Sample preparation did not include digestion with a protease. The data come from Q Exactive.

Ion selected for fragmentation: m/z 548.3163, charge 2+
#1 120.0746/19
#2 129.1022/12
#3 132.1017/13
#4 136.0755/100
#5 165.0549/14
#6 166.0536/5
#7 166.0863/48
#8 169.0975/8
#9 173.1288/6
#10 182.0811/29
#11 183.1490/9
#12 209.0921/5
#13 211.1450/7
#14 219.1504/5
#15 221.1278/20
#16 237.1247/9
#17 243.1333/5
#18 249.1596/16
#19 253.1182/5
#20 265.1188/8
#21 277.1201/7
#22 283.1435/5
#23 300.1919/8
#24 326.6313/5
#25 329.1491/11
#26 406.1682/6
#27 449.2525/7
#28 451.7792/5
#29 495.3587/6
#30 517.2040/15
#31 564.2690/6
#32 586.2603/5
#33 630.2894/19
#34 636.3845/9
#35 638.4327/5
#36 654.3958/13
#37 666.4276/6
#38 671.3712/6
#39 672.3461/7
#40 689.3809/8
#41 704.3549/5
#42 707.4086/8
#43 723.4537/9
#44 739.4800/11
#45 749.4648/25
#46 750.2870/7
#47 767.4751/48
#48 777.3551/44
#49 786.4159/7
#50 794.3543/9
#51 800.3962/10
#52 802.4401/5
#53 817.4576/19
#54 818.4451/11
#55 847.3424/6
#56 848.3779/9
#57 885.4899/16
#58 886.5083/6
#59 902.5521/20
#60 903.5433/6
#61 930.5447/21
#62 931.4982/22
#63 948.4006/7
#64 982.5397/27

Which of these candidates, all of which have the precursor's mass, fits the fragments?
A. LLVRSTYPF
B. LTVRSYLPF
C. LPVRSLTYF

Choose C, LPVRSLTYF. In terms of matched b and y ions, the counts are 3 for A, 3 for B and 9 for C.

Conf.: 98%
Peaks accounted for:
mz,ion
166.0863,y1+
329.1491,y2+
786.4159,y6+
885.4899,y7+
982.5397,y8+
211.1450,b2+
666.4276,b6+
767.4751,b7+
930.5447,b8+
749.4648,b7-H2O+
183.1490,a2+
638.4327,a6+
739.4800,a7+
902.5521,a8+
654.3958,int. PVRSLT
136.0755,immonium Y